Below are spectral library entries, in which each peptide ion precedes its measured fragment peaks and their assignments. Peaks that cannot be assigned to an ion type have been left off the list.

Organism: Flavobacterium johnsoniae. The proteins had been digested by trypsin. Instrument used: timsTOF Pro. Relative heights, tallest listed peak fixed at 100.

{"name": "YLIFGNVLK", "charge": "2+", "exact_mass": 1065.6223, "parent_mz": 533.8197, "msms": {"249.158": [15, "a2"],"261.159": [3, "IF internal"],"271.141": [3, "GNV internal"],"277.152": [17, "b2"],"359.262": [3, "y3"],"384.220": [3, "GNVL internal"],"390.234": [3, "b3"],"418.207": [6, "FGNV internal"],"432.224": [6, "IFGN internal"],"530.327": [32, "y5"],"677.396": [63, "y6"],"790.482": [100, "y7"],"903.575": [28, "y8"]}}
Confidence: 99%